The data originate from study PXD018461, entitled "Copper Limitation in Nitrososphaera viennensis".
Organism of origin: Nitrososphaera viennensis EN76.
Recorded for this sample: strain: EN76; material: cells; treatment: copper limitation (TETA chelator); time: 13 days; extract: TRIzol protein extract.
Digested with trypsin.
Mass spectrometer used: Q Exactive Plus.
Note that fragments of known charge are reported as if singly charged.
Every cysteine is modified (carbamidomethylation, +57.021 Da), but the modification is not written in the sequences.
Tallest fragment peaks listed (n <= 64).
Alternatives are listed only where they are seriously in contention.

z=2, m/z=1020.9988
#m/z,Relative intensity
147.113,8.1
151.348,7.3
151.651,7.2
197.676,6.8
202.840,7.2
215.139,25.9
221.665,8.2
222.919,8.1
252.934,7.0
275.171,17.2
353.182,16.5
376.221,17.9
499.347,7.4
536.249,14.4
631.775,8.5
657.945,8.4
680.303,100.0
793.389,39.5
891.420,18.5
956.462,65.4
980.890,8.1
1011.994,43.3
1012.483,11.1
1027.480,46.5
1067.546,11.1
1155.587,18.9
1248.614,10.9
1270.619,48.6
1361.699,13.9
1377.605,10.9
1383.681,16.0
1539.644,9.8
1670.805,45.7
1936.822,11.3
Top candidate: ELQGTELDKAYIGSCTGAK, confident
PTMs: only the fixed ones
Molecular formula: C86H141N23O32S
Precursor mass error: -0.2 ppm
Share of listed intensity explained: 84%
Bond coverage: 12 of 18
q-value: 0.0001
From protein: 3-isopropylmalate dehydratase large subunit (leuC2, A0A060HQ52)
Position in protein: 340-358
Observed mass: 2039.983 Da
Stretches of unproven order: E1-Q3, G4-E6, G13-S14, G17-A18
Annotation: {"147.11": "y1", "215.14": "a2", "275.17": "y3", "353.18": "b3-H2O", "376.22": "y4", "536.25": "y5", "680.30": "y7", "793.39": "y8", "891.42": "y17-NH3++", "956.46": "y9", "1011.99": "precursor-H2O++", "1012.48": "precursor-NH3++", "1027.48": "y10", "1067.55": "b10-H2O", "1155.59": "y11", "1248.61": "b11", "1270.62": "y12", "1361.70": "b12", "1383.68": "y13", "1670.81": "y16"}